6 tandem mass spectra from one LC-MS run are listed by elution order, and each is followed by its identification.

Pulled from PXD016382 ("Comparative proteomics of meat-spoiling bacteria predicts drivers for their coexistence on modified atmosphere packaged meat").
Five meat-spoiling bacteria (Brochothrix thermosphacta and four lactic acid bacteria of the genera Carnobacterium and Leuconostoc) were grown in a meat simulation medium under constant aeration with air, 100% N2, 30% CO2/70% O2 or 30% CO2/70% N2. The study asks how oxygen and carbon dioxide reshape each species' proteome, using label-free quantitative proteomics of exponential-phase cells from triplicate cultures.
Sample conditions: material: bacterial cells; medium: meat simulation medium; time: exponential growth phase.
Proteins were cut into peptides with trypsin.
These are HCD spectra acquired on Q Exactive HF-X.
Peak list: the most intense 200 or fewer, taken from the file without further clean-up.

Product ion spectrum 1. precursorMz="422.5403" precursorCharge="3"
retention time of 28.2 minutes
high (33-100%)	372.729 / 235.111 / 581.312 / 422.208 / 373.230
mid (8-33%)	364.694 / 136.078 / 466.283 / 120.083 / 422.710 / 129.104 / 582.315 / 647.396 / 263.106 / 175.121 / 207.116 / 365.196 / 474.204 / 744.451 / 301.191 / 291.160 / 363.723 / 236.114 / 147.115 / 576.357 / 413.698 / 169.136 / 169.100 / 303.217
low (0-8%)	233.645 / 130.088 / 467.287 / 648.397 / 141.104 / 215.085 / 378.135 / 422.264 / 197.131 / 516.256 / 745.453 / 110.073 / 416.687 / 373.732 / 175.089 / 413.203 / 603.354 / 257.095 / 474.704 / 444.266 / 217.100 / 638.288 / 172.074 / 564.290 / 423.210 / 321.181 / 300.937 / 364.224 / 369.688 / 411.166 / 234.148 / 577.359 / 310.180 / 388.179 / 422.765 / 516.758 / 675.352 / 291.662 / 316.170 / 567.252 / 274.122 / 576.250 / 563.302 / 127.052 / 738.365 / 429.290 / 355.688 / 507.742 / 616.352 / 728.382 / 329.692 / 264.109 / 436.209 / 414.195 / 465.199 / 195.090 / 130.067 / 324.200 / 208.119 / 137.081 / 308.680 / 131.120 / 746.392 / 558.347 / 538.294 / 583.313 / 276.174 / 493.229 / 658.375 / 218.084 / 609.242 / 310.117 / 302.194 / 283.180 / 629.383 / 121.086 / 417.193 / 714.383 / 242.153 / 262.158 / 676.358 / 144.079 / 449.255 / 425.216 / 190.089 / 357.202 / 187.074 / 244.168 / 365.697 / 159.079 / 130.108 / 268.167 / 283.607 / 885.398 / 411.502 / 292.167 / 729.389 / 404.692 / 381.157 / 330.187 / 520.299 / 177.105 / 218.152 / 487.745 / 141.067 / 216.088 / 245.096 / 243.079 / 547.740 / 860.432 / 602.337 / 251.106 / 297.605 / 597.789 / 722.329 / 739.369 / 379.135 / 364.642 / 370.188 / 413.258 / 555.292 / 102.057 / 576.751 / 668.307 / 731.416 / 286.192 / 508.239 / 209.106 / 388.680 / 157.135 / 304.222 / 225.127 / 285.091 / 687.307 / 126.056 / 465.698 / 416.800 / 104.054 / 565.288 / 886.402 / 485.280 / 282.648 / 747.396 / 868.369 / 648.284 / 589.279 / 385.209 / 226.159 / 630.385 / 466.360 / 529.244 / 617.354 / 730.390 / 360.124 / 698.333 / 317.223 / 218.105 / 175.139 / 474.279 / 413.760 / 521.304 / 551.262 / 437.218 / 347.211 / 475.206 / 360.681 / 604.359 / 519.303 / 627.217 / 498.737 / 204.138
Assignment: AYGNNAHDIYK
Confidence: confident
Close rivals: none in contention
Peak identities: immonium H (110.07), y1-H2O (129.10), y1-NH3 (130.09), y1-H2O iso1 (130.11), immonium Y (136.08), immonium Y iso1 (137.08), y1 (147.12), a2 (207.12), a2 iso1 (208.12), b2-H2O (217.10), b2-H2O iso1 (218.11), b2 (235.11), b2 iso1 (236.11), b3-H2O (274.12), y2-H2O (292.17), y2 (310.18), y6-H2O^2 (364.69), y6-H2O^2 iso1 (365.20), y6-H2O^2 iso2 (365.70), int. AHDI (437.22), y8^2 (487.75), y9-NH3^2 (507.74), y9-NH3^2 iso1 (508.24), y9^2 (516.26), y9^2 iso1 (516.76), int. HDIY (529.24), y4 (538.29), y10-NH3^2 (589.28), y10^2 (597.79), y5 (675.35), y5 iso1 (676.36), y6-H2O (728.38), y6-H2O iso1 (729.39), y6-H2O iso2 (730.39), y6 (746.39), y6 iso1 (747.40), y7 (860.43)

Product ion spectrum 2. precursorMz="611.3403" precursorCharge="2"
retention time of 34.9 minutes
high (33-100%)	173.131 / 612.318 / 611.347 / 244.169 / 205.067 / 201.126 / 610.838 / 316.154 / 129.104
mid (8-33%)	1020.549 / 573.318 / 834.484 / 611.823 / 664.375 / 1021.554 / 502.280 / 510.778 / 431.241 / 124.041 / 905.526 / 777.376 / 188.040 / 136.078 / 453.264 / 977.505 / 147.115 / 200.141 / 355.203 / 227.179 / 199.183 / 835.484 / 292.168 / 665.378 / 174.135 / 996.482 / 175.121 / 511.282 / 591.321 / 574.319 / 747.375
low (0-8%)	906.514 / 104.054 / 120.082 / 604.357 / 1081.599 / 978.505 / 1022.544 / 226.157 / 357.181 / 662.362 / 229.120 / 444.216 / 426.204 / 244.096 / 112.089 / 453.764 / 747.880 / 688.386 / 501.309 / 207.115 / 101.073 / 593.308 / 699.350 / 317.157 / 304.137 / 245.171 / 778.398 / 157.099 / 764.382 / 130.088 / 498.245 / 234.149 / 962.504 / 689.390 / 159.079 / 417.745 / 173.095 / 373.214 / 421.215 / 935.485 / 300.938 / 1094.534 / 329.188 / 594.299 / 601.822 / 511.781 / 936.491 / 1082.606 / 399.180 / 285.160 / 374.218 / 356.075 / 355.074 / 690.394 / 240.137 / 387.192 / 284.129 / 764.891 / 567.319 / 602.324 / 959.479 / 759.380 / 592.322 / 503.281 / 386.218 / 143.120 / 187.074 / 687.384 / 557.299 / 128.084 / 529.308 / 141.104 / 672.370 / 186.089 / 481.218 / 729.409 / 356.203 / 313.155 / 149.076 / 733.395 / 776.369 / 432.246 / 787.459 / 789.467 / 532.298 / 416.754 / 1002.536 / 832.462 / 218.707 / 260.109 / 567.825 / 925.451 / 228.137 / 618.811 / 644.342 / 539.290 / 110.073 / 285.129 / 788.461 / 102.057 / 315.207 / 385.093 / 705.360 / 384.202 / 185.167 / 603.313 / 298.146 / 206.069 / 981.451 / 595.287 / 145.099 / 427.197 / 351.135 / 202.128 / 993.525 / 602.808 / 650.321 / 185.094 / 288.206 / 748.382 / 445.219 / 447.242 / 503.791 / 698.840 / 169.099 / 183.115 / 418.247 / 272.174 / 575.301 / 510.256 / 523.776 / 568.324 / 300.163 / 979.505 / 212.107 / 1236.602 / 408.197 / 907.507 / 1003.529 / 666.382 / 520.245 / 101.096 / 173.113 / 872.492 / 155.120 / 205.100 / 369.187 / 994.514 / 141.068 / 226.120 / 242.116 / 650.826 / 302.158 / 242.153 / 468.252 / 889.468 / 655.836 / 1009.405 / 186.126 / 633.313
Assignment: SLDAGIYKEPK isolated at M+1
Confidence: confident
Close rivals: none in contention
Peak identities: immonium E (102.06), y1-H2O (129.10), y1-NH3 (130.09), immonium Y (136.08), y1 (147.12), int. DA-CO (159.08), a2 (173.13), a2 iso1 (174.14), b2-H2O (183.12), int. DA (187.07), b2 (201.13), b2 iso1 (202.13), y2-H2O (226.16), int. LD (229.12), int. AGI (242.15), int. DAG (244.10), y2 (244.17), y2 iso1 (245.17), int. YK (292.17), b3-H2O (298.15), b3 (316.15), b3 iso1 (317.16), y3-H2O (355.20), y3-H2O iso1 (356.20), int. LDAG (357.18), y3 (373.21), b4 (387.19), y7^2 (417.75), y7^2 iso1 (418.25), int. YKE (421.22), b5-H2O (426.20), b5 (444.22), b5 iso1 (445.22), y8^2 (453.26), y8^2 iso1 (453.76), y4 (501.31), y9^2 (510.78), y9^2 iso1 (511.28), y9^2 iso2 (511.78), a6 (529.31), b6-H2O (539.29), b6 (557.30), y10^2 (567.32), y10^2 iso1 (567.83), y10^2 iso2 (568.32), p^2 (610.84), y5 (664.38), y5 iso1 (665.38), y5 iso2 (666.38), y7 (834.48), y7 iso1 (835.48), y8 (905.53), b9 (977.51), b9 iso1 (978.51), b9 iso2 (979.51), y9-H2O (1002.54), y9 (1020.55), y9 iso1 (1021.55)

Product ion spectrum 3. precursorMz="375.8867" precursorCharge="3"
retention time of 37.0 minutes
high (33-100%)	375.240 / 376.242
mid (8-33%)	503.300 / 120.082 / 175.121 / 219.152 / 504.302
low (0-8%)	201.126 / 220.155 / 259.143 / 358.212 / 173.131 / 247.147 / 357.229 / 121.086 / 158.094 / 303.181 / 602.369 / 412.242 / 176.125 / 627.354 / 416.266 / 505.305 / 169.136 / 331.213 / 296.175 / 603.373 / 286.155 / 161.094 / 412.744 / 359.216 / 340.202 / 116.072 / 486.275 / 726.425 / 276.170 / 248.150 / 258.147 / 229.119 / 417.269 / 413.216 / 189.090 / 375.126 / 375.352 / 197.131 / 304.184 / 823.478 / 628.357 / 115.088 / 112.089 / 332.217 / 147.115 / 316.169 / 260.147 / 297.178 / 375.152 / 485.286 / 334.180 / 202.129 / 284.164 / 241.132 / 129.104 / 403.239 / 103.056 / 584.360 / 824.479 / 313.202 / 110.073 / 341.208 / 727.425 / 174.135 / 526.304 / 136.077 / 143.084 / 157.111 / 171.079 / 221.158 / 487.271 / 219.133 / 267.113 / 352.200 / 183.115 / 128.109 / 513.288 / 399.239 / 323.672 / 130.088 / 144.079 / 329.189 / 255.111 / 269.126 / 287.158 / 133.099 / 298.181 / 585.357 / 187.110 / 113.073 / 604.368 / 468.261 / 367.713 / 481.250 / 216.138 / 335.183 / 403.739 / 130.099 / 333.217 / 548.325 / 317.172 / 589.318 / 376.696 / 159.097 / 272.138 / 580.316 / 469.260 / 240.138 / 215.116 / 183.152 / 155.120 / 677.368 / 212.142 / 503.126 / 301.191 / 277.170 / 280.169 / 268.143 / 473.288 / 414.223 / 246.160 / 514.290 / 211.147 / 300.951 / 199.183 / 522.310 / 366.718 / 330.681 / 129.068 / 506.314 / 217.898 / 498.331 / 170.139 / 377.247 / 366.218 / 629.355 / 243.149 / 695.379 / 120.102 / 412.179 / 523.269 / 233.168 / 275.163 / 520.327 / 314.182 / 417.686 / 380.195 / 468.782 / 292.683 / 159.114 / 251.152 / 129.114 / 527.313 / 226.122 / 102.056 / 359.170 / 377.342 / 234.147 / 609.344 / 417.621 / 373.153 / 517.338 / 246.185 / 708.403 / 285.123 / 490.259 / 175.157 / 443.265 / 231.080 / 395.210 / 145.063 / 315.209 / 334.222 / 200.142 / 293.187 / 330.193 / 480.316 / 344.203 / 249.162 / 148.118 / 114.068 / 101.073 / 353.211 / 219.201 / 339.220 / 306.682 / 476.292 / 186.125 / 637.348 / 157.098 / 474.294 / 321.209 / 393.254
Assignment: TSLPVTLHEK isolated at M+1
Confidence: confident
Close rivals: none in contention
Peak identities: immonium E (102.06), immonium H (110.07), y1-H2O (129.10), y1-NH3 (130.09), y1 (147.12), y1 iso1 (148.12), a2 (161.09), b2-H2O (171.08), b2 (189.09), y2-H2O (258.15), y7^3 (275.16), int. SLP-H2O (280.17), b3-H2O (284.16), int. SLP (298.18), y5^2 (314.18), int. TLH (352.20), int. LHE (380.20), y3-H2O (395.21), y7-H2O^2 (403.24), y7-H2O^2 iso1 (403.74), y7^2 (412.24), y7^2 iso1 (412.74), y3 (413.22), y3 iso1 (414.22), y8^2 (468.78), int. TLHE (481.25), y9-H2O^2 (503.30), y4 (526.30), int. PVTLH (548.33), y5-H2O (609.34), y5 (627.35), y5 iso1 (628.36), y5 iso2 (629.36), int. PVTLHE (677.37), y6 (726.43), y6 iso1 (727.43), y7 (823.48), y7 iso1 (824.48)

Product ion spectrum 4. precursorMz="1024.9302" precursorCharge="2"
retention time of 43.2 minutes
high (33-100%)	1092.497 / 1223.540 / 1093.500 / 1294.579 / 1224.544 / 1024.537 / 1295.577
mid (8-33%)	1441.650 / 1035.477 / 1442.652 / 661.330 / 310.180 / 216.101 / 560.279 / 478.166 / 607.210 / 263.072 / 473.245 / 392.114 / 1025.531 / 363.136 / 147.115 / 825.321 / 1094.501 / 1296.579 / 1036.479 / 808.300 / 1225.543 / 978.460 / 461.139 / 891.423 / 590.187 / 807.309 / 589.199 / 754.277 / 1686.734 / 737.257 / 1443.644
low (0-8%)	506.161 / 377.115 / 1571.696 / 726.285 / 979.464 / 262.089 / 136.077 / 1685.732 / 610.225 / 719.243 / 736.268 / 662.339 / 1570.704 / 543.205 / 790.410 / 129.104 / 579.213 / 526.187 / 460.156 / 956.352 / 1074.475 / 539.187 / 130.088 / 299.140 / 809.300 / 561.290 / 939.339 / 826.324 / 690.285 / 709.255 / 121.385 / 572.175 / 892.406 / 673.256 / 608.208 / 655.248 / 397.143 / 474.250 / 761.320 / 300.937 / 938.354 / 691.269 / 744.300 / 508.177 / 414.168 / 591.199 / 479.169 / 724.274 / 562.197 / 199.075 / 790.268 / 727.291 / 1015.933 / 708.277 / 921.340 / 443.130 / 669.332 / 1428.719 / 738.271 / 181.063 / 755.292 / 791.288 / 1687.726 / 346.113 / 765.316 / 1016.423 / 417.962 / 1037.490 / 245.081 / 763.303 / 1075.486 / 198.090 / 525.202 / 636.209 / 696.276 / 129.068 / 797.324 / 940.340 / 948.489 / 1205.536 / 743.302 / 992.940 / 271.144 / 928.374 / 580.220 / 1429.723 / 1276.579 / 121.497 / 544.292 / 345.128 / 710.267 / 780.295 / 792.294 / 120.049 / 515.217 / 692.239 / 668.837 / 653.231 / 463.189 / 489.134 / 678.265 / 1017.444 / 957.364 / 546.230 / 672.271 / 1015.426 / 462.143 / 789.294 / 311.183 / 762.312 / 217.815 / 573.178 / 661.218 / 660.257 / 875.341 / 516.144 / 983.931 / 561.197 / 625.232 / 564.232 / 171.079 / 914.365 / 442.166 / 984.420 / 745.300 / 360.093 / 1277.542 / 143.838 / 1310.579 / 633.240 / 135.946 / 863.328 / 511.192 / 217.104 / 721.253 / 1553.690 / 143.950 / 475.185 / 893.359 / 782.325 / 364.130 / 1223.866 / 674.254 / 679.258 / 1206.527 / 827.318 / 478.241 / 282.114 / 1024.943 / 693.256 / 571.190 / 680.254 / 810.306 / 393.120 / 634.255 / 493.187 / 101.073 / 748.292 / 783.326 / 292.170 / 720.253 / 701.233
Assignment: TNM[Oxidation]DEFAMGGSTETSYYK isolated at M+1
Confidence: confident
Close rivals: none in contention
Peak identities: y1-H2O (129.10), y1-NH3 (130.09), immonium Y (136.08), y1 (147.12), b2-H2O (198.09), b2-NH3 (199.08), b2 (216.10), b2 iso1 (217.10), int. DE (245.08), int. NM[Oxidation] (262.09), int. M[Oxidation]D (263.07), y2-H2O (292.17), b3-CH4SO (299.14), y2 (310.18), y2 iso1 (311.18), b3-H2O (345.13), b3-NH3 (346.11), b3 (363.14), int. NM[Oxidation]D (377.12), b4-CH4SO (414.17), b4-H2O (460.16), b4-NH3 (461.14), b4-NH3 iso1 (462.14), int. DEFA (463.19), y3 (473.25), y3 iso1 (474.25), b4 (478.17), b4 iso1 (479.17), int. NM[Oxidation]DE (506.16), int. TSYY (515.22), int. M[Oxidation]DEF (539.19), y4 (560.28), a5 (579.21), a5 iso1 (580.22), b5-H2O (589.20), b5-NH3 (590.19), b5 (607.21), b5 iso1 (608.21), y5 (661.33), y5 iso1 (662.34), b6-CH4SO (690.29), a6 (726.29), a6 iso1 (727.29), b6-H2O (736.27), b6-NH3 (737.26), b6 (754.28), b7-CH4SO (761.32), a7 (797.32), b7-H2O (807.31), b7-NH3 (808.30), b7-NH3 iso1 (809.30), b7-NH3 iso2 (810.31), b7 (825.32), b7 iso1 (826.32), y7 (891.42), b8-H2O (938.35), b8-NH3 (939.34), b8-NH3 iso1 (940.34), b8 (956.35), b8 iso1 (957.36), y8 (978.46), y8 iso1 (979.46), p-H2O^2 (1015.43), p-H2O^2 iso1 (1015.93), y9 (1035.48), y9 iso1 (1036.48), y9 iso2 (1037.49), y10 (1092.50), y10 iso1 (1093.50), y10 iso2 (1094.50), y11-H2O (1205.54), y11 (1223.54), y11 iso1 (1224.54), y11 iso2 (1225.54), y12-H2O (1276.58), y12-NH3 (1277.54), y12 (1294.58), y12 iso1 (1295.58), y12 iso2 (1296.58), y13 (1441.65), y13 iso1 (1442.65), y13 iso2 (1443.64), y14 (1570.70), y14 iso1 (1571.70), y15 (1685.73), y15 iso1 (1686.73), y15 iso2 (1687.73)

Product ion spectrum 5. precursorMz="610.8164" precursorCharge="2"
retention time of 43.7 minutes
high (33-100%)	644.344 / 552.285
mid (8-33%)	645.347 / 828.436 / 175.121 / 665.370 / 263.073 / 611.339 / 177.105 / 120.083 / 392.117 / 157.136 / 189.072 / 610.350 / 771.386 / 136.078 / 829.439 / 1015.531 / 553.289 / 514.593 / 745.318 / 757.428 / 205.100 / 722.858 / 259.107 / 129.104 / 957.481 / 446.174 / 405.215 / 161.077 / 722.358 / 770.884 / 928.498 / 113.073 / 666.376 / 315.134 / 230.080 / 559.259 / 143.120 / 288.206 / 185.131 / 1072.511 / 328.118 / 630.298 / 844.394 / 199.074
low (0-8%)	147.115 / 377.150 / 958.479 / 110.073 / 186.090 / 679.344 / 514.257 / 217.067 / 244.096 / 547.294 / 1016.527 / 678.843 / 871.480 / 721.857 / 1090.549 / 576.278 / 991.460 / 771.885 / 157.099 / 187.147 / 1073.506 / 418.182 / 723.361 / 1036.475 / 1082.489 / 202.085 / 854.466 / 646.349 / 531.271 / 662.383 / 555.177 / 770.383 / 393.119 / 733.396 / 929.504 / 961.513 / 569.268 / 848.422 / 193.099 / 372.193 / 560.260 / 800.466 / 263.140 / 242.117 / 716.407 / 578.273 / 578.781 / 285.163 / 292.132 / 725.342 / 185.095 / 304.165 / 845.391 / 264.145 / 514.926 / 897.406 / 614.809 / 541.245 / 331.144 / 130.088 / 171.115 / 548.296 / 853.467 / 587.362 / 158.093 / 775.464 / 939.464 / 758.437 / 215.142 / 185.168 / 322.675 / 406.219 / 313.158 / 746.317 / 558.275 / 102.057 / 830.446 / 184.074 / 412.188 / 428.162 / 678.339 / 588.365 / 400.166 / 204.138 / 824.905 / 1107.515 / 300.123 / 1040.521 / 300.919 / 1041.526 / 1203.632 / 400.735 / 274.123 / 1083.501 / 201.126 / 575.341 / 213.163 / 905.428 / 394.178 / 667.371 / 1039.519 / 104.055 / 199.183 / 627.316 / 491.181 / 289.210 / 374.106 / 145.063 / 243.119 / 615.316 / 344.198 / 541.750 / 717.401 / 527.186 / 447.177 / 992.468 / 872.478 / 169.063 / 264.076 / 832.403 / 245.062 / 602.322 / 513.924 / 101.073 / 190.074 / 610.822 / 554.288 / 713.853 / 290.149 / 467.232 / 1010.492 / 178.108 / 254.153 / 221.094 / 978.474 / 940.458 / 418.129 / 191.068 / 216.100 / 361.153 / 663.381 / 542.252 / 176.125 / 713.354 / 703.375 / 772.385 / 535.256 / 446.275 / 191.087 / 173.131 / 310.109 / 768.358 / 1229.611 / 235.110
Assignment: GFSGNLPGSLDR isolated at M+1
Confidence: confident
Close rivals: none in contention
Peak identities: immonium F (120.08), y1-NH3 (158.09), y1 (175.12), y1 iso1 (176.13), a2 (177.11), a2 iso1 (178.11), b2 (205.10), int. PGS (242.12), int. SGN (259.11), b3-H2O (274.12), y2 (290.15), b3 (292.13), y6^2 (322.68), b4-H2O (331.14), int. SGNL (372.19), b5-NH3 (446.17), b5-NH3 iso1 (447.18), y5 (547.29), y5 iso1 (548.30), b6-H2O (558.28), b6-NH3 (559.26), b6-NH3 iso1 (560.26), b6 (576.28), y6-NH3 (627.32), y6 (644.34), y6 iso1 (645.35), y6 iso2 (646.35), y7 (757.43), y7 iso1 (758.44), y8-H2O (853.47), y8-H2O iso1 (854.47), y8 (871.48), y8 iso1 (872.48), y9 (928.50), y9 iso1 (929.50), y10 (1015.53), y10 iso1 (1016.53)

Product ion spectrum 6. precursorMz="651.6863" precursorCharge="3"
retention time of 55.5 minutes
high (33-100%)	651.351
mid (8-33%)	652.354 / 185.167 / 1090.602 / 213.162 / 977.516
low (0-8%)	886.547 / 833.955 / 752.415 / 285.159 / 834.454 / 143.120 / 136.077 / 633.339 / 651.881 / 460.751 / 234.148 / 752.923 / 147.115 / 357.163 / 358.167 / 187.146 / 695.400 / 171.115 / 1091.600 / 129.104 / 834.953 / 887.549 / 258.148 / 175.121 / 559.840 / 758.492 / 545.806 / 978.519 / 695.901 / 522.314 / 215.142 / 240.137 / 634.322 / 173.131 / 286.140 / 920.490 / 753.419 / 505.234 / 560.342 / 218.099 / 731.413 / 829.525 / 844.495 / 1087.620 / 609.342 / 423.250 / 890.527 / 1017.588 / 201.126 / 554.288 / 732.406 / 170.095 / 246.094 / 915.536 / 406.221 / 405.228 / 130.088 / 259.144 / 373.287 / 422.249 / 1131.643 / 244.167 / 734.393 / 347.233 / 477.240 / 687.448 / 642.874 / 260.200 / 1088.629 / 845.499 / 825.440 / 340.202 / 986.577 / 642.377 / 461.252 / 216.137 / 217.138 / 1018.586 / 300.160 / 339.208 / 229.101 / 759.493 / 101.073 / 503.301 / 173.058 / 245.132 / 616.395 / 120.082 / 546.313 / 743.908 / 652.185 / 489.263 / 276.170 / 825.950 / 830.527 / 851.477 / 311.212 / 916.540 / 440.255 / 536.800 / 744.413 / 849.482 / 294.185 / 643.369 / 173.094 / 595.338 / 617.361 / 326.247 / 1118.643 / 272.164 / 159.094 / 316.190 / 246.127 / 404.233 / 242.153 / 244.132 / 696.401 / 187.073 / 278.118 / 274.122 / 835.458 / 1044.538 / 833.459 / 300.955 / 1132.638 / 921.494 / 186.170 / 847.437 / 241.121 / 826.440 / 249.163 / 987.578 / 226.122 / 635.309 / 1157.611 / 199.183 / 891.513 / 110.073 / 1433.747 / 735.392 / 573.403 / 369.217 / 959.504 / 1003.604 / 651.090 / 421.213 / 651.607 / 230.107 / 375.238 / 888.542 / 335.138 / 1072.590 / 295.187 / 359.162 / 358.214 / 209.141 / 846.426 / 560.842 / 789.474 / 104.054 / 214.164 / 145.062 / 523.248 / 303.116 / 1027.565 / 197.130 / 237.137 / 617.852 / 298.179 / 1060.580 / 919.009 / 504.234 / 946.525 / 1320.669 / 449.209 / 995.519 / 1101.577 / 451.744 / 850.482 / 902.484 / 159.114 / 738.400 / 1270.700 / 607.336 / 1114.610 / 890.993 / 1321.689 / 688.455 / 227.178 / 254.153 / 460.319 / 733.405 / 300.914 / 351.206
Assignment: N[Deamidated]GIYNGVDLRPEYLLSK isolated at M+1
Confidence: fairly confident
Close rivals: none in contention
Peak identities: y1-H2O (129.10), y1-NH3 (130.09), immonium Y (136.08), a2 (145.06), y1 (147.12), b2 (173.06), y2-H2O (216.14), y2 (234.15), a3 (258.15), b3 (286.14), int. YNG (335.14), y3 (347.23), a4 (421.21), b4 (449.21), y4 (460.32), y8^2 (503.30), y9^2 (559.84), y9^2 iso1 (560.34), y9^2 iso2 (560.84), p^3 (651.35), y12^2 (695.40), y12^2 iso1 (695.90), y12^2 iso2 (696.40), y13-NH3^2 (743.91), y13-NH3^2 iso1 (744.41), y14-NH3^2 (825.44), y14^2 (833.96), y14^2 iso1 (834.45), y14^2 iso2 (834.95), y14^2 iso3 (835.46), y7 (849.48), y7 iso1 (850.48), y16^2 (919.01)